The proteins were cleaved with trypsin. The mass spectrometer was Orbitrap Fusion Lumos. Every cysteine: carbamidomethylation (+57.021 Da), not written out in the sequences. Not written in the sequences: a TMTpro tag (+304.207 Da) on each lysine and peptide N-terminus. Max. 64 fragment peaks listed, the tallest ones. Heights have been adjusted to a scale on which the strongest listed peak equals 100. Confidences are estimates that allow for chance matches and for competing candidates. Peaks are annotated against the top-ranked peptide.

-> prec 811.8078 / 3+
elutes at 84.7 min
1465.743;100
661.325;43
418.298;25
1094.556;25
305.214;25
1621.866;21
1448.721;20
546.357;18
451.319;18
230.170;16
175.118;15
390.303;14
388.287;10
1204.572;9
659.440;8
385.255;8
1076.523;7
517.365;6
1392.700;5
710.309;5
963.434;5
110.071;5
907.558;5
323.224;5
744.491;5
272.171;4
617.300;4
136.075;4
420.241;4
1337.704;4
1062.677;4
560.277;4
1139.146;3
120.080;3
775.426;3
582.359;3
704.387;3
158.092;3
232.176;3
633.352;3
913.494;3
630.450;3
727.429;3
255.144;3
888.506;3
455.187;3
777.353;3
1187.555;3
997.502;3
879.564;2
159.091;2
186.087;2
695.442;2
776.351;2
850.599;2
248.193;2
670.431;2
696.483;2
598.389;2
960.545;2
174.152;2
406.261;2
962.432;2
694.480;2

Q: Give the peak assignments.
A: y1 +R (175.118), y2 +P (272.171), y3 +L (385.255), y9 (997.502), y10 +P (1094.556), b1 +L (418.298), b2 +V (517.365), b3 +L (630.450), b4 +N (744.491), b5 +Y (907.558), b6++ +K (670.431), y1-NH3 (158.092), y2-NH3 (255.144), a1 (390.303), a5 (879.564), imm Y (136.075), cleaved tag (305.214)

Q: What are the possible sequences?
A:
1) LVLNYKPPSNAQDLPR | 0.99
Likely co-fragmented peptide: LQIWDTAGQER (2+), giving b2 (546.357), y5 (560.277), b3 (659.440), y6 (661.325), y7 (776.351), b5 (960.545), y8 (962.432)